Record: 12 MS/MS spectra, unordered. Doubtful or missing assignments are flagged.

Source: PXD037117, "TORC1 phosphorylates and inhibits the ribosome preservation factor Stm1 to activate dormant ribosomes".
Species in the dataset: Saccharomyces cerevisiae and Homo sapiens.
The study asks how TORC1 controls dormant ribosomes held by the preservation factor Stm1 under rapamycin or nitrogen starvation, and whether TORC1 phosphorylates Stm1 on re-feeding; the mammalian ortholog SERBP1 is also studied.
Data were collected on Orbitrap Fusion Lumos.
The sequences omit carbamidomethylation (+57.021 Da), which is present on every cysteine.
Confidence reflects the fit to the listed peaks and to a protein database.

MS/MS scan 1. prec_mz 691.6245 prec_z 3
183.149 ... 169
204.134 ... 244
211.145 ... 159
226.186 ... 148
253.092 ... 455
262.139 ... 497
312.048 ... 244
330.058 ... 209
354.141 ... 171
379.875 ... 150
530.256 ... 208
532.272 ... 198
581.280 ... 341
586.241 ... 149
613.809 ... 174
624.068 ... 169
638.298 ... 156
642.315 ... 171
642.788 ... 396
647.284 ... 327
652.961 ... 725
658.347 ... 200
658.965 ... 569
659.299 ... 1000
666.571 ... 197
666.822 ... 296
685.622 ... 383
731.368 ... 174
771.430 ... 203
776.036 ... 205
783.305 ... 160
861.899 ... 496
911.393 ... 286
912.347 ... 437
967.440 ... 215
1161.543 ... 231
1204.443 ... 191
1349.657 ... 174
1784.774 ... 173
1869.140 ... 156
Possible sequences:
- DHTENWEYELKS[Phospho]QEGK [99%]
Order not shown by the fragments: D1-H2, E4-W6, Y8-E9, L10-E14, G15-K16
Ion assignments:
| m/z | ion |
|---|---|
| 204.134 | y2 |
| 253.092 | b2 |
| 354.141 | b3 |
| 530.256 | y5-H3PO4 |
| 532.272 | y9-H3PO4++ |
| 658.347 | y6-H3PO4 |
| 658.965 | prec-H3PO4+++ |
| 659.299 | prec-H3PO4+++ 13C |
| 685.622 | prec-H2O+++ |
| 771.430 | y7-H3PO4 |
| 783.305 | b6 |
| 861.899 | y14-H3PO4++ |
| 912.347 | b7 |
| 1204.443 | b9 |

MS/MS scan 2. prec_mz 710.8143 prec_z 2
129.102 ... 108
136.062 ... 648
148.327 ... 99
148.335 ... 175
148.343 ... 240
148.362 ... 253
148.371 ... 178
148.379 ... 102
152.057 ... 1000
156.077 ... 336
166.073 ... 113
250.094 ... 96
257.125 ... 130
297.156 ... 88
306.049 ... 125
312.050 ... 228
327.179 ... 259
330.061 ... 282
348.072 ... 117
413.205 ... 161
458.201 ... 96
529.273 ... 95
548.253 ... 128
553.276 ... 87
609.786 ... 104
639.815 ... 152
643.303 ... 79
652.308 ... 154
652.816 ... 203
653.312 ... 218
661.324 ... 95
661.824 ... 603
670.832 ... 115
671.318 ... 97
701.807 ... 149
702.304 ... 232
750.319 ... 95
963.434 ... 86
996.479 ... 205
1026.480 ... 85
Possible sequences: no reliable match

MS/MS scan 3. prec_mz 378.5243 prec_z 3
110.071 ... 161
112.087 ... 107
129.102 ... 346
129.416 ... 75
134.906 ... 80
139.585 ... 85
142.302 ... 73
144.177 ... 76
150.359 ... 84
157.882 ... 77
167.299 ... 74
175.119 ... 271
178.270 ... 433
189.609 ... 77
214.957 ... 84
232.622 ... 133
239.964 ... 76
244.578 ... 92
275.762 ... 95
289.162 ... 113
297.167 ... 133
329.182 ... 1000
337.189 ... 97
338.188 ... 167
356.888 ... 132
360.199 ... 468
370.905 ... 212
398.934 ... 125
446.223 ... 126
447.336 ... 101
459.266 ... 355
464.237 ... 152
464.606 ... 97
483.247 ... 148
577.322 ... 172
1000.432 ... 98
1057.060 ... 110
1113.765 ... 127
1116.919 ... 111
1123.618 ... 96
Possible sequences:
- RHS[Phospho]TLVANR [70%]
- RHST[Phospho]LVANR [30%]
Localization is not certain.
Ion assignments (top candidate):
| m/z | ion |
|---|---|
| 110.071 | imm(H) |
| 112.087 | imm(R-NH3) |
| 175.119 | y1 |
| 232.622 | b4-H3PO4++ |
| 289.162 | y2 |
| 360.199 | y3 |
| 459.266 | y4 |
| 464.237 | b4-H3PO4 |
| 577.322 | b5-H3PO4 |

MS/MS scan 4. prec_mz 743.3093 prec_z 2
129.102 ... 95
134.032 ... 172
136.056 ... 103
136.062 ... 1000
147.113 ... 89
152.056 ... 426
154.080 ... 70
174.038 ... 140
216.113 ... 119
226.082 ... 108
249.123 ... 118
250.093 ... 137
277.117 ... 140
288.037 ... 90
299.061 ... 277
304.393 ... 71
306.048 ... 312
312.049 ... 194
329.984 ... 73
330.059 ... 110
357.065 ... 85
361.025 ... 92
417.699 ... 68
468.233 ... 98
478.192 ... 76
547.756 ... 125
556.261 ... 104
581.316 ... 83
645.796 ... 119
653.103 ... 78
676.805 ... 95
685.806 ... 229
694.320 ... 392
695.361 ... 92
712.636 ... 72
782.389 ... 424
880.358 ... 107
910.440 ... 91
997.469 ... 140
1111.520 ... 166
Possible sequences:
- FENSQSNLSS[Phospho]HR [50%]
- FENSQSNLS[Phospho]SHR [45%]
Localization is not certain.
Ion assignments (top candidate):
| m/z | ion |
|---|---|
| 249.123 | a2 |
| 277.117 | b2 |
| 468.233 | y4-H3PO4 |
| 478.192 | b4 |
| 556.261 | y10-H3PO4++ |
| 581.316 | y5-H3PO4 |
| 694.320 | prec-H3PO4++ |
| 695.361 | y6-H3PO4 |
| 782.389 | y7-H3PO4 |
| 880.358 | y7 |
| 910.440 | y8-H3PO4 |
| 997.469 | y9-H3PO4 |
| 1111.520 | y10-H3PO4 |

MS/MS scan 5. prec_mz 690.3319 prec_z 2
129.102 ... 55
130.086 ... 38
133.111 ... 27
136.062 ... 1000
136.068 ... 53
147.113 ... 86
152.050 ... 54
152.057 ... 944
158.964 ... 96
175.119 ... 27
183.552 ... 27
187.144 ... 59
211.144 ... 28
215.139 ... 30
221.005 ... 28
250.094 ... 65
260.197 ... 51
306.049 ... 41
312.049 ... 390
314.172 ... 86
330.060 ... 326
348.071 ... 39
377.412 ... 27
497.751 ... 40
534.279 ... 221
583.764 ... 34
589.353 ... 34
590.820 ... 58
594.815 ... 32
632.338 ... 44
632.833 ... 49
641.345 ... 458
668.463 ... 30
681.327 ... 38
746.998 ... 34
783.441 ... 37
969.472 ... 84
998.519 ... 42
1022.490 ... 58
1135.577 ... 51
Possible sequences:
- TLS[Phospho]NTGHSEIIK [95%]
Order not shown by the fragments: T1-L2, N4-T5, G6-H7, S8-I10
Ion assignments:
| m/z | ion |
|---|---|
| 129.102 | y1-H2O |
| 130.086 | y1-NH3 |
| 147.113 | y1 |
| 187.144 | a2 |
| 215.139 | b2 |
| 260.197 | y2 |
| 534.279 | y10-H3PO4++ |
| 589.353 | y5 |
| 590.820 | y11-H3PO4++ |
| 641.345 | prec-H3PO4++ |
| 681.327 | prec-H2O++ |
| 783.441 | y7 |
| 998.519 | y9 |
| 1022.490 | b10-H3PO4 |
| 1135.577 | b11-H3PO4 |

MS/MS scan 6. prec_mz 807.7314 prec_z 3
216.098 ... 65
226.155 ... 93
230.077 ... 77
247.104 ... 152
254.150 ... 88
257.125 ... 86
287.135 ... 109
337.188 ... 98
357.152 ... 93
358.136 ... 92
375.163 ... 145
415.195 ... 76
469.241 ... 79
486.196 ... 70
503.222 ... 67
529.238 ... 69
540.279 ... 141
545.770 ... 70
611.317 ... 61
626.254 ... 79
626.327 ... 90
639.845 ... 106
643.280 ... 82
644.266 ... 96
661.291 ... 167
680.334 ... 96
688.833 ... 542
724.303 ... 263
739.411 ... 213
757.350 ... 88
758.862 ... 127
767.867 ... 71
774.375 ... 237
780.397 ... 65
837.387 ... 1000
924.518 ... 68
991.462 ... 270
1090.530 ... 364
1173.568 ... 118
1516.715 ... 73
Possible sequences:
- ARTS[Phospho]LDLPGVTNAASLIGTQQNN [70%]
- ART[Phospho]SLDLPGVTNAASLIGTQQNN [30%]
Localization is not certain.
Ion assignments (top candidate):
| m/z | ion |
|---|---|
| 216.098 | internal-TN |
| 230.077 | y2-NH3 |
| 247.104 | y2 |
| 254.150 | internal-PGV |
| 257.125 | internal-QQ |
| 287.135 | internal-TNA |
| 357.152 | y3-H2O |
| 358.136 | y3-NH3 |
| 375.163 | y3 |
| 415.195 | internal-GTQQ |
| 469.241 | internal-PGVTN |
| 486.196 | y4-NH3 |
| 503.222 | y4 |
| 540.279 | internal-PGVTNA |
| 545.770 | b10++ |
| 626.327 | b6-H3PO4 |
| 639.845 | b13-H3PO4++ |
| 643.280 | y6-H2O |
| 644.266 | y6-NH3 |
| 661.291 | y6 |
| 688.833 | b13++ |
| 724.303 | b6 |
| 739.411 | b7-H3PO4 |
| 757.350 | y7-NH3 |
| 758.862 | b15-H2O++ |
| 767.867 | b15++ |
| 774.375 | y7 |
| 837.387 | b7 |
| 991.462 | b9 |
| 1090.530 | b10 |
| 1173.568 | b11-H2O |
| 1516.715 | b15-H2O |

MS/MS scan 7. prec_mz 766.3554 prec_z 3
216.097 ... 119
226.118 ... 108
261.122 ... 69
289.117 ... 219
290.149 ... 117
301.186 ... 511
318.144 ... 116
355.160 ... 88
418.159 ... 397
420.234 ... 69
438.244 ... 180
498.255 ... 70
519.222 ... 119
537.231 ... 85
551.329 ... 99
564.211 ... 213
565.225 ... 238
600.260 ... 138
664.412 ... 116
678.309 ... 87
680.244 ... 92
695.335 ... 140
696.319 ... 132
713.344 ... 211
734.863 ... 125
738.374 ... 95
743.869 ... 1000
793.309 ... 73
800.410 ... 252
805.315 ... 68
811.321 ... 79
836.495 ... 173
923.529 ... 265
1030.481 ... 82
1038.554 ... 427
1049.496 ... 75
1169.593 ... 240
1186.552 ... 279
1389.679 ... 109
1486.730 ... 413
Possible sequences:
- TNDS[Phospho]SLLPGYMDSATLLHPGK [60%]
- TNDSS[Phospho]LLPGYMDSATLLHPGK [35%]
Localization is not certain.
Ion assignments (top candidate):
| m/z | ion |
|---|---|
| 216.097 | b2 |
| 301.186 | y3 |
| 318.144 | internal-PGY |
| 420.234 | y4-H2O |
| 438.244 | y4 |
| 551.329 | y5 |
| 564.211 | internal-PGYMD |
| 600.260 | b6-H3PO4 |
| 664.412 | y6 |
| 713.344 | b7-H3PO4 |
| 734.863 | y14-H2O++ |
| 743.869 | y14++ |
| 793.309 | b7-H2O |
| 800.410 | y15++ |
| 811.321 | b7 |
| 836.495 | y8 |
| 923.529 | y9 |
| 1030.481 | b10-H3PO4 |
| 1038.554 | y10 |
| 1169.593 | y11 |
| 1389.679 | y13 |
| 1486.730 | y14 |

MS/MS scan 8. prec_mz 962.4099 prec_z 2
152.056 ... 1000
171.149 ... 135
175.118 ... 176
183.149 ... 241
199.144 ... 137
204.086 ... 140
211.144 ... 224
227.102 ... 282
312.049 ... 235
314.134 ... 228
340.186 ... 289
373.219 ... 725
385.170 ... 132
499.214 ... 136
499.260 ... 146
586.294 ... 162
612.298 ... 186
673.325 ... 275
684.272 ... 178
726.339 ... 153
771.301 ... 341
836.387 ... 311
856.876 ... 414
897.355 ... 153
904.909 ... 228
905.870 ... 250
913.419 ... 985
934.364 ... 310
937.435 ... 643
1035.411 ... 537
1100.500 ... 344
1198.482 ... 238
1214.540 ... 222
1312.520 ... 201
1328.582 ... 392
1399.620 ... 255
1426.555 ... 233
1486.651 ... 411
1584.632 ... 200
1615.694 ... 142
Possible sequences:
- LPESANNYTYSSGS[Phospho]PTR [98%]
Order not shown by the fragments: S4-A5, S12-S14, P15-T16
Ion assignments:
| m/z | ion |
|---|---|
| 175.118 | y1 |
| 183.149 | a2 |
| 211.144 | b2 |
| 227.102 | internal-PE |
| 314.134 | internal-PES |
| 340.186 | b3 |
| 373.219 | y3 |
| 385.170 | internal-PESA |
| 499.214 | internal-PESAN |
| 499.260 | y5-H3PO4 |
| 586.294 | y6-H3PO4 |
| 612.298 | b6 |
| 673.325 | y7-H3PO4 |
| 684.272 | y6 |
| 726.339 | b7 |
| 771.301 | y7 |
| 836.387 | y8-H3PO4 |
| 856.876 | y16-H3PO4++ |
| 897.355 | y16-NH3++ |
| 905.870 | y16++ |
| 913.419 | prec-H3PO4++ |
| 934.364 | y8 |
| 937.435 | y9-H3PO4 |
| 1035.411 | y9 |
| 1100.500 | y10-H3PO4 |
| 1198.482 | y10 |
| 1214.540 | y11-H3PO4 |
| 1312.520 | y11 |
| 1328.582 | y12-H3PO4 |
| 1399.620 | y13-H3PO4 |
| 1426.555 | y12 |
| 1486.651 | y14-H3PO4 |
| 1584.632 | y14 |
| 1615.694 | y15-H3PO4 |

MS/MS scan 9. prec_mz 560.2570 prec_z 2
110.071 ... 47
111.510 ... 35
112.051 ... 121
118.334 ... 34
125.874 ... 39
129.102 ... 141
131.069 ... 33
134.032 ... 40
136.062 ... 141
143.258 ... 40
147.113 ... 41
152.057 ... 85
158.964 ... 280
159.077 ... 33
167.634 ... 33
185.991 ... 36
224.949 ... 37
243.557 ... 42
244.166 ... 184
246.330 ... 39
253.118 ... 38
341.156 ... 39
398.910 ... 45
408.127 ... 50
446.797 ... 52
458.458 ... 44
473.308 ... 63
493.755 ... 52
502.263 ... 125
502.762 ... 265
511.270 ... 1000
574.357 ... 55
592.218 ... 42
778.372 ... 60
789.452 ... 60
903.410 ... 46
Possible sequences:
- S[Phospho]YTNTTKPK [98%]
Order not shown by the fragments: S1-Y2, T3-N4, T6-K7
Ion assignments:
| m/z | ion |
|---|---|
| 129.102 | y1-H2O |
| 147.113 | y1 |
| 244.166 | y2 |
| 473.308 | y4 |
| 511.270 | prec-H3PO4++ |
| 574.357 | y5 |
| 778.372 | b7-H3PO4 |
| 789.452 | y7 |

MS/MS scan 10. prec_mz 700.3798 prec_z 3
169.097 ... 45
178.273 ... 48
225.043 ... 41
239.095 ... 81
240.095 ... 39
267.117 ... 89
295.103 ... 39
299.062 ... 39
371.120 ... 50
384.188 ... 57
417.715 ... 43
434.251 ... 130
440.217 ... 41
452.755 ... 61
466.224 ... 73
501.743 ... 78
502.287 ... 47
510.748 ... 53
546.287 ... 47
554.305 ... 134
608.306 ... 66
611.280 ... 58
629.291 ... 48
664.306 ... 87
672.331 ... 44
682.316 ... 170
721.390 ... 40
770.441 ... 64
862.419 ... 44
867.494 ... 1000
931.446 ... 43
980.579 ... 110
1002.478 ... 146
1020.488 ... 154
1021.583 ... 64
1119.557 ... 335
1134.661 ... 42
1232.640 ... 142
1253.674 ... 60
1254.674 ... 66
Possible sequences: unassigned

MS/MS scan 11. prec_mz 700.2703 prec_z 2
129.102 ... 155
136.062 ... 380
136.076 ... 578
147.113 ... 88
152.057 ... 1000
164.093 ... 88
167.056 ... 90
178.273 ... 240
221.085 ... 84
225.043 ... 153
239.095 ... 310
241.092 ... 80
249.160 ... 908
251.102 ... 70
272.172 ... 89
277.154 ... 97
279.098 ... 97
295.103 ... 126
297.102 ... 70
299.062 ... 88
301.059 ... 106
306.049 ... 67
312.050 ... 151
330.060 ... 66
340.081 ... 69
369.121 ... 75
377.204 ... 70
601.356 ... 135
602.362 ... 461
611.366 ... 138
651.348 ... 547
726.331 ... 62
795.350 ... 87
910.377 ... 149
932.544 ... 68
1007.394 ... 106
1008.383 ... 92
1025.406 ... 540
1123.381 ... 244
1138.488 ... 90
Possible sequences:
- YIDDS[Phospho]SFDTEK [80%]
- YIDDSS[Phospho]FDTEK [15%]
Localization is not certain.
Ion assignments (top candidate):
| m/z | ion |
|---|---|
| 129.102 | y1-H2O |
| 136.076 | imm(Y) |
| 147.113 | y1 |
| 249.160 | a2 |
| 277.154 | b2 |
| 377.204 | y3 |
| 726.331 | y6 |
| 795.350 | y7-H3PO4 |
| 910.377 | y8-H3PO4 |
| 1025.406 | y9-H3PO4 |
| 1123.381 | y9 |
| 1138.488 | y10-H3PO4 |

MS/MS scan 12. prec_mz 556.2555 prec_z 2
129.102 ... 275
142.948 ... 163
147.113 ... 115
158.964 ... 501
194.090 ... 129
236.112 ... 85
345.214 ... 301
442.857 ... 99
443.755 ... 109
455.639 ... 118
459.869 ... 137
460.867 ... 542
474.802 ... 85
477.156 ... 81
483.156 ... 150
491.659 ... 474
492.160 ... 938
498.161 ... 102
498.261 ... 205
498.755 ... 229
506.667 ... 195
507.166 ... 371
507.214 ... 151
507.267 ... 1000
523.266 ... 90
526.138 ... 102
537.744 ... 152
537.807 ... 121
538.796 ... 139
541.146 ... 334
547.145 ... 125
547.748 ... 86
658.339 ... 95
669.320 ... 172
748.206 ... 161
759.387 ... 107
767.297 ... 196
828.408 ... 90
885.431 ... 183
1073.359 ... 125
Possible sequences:
- KGS[Phospho]TSPEPTK [90%]
Order not shown by the fragments: K1-S3, S5-E7, P8-T9
Ion assignments:
| m/z | ion |
|---|---|
| 129.102 | y1-H2O |
| 147.113 | y1 |
| 345.214 | y3 |
| 507.267 | prec-H3PO4++ |
| 658.339 | y6 |
| 669.320 | b7-H3PO4 |
| 759.387 | y7 |
| 767.297 | b7 |
| 828.408 | y8-H3PO4 |
| 885.431 | y9-H3PO4 |